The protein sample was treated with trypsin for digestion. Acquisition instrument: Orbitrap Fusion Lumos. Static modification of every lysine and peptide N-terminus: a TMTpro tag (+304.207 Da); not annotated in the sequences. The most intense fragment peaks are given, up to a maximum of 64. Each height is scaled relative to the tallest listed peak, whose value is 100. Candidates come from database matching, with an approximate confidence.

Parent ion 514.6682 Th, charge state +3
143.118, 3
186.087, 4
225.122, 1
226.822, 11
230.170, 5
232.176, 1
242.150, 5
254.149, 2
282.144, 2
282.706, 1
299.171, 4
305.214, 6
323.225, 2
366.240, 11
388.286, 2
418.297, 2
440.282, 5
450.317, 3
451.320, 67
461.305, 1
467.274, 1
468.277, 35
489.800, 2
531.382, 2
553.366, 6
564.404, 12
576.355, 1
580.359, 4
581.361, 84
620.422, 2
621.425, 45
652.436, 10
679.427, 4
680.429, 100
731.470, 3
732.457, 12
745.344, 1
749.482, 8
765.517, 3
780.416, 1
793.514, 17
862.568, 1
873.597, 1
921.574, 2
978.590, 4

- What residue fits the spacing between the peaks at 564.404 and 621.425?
  With a residue mass of 57.021, glycine (G) matches the gap of 57.021.

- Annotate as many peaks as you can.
  int QG at 186.087, int IQ at 242.150, y2^2 at 282.706, int IQG at 299.171, cleaved tag at 305.214, a1 at 440.282, y1 at 451.320, b1 at 468.277, a2 at 553.366, y2 at 564.404, b2 at 581.361, y3 at 621.425, a3 at 652.436, b3 at 680.429, y4-H2O at 731.470, y4-NH3 at 732.457, y4 at 749.482, a4 at 765.517, b4 at 793.514, y5 at 862.568, b5 at 921.574, b6 at 978.590

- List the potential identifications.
  1) YLVIQGIK: 99%

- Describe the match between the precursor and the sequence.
  Compared with the calculated m/z (514.6685), the error amounts to -0.7 ppm.

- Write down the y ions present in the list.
  y1, y2, y3, y4 and y5.

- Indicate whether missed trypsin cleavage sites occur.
  It has none.

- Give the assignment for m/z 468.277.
  mz=468.277; ion=b1; description=the first residue (Y), charge 1+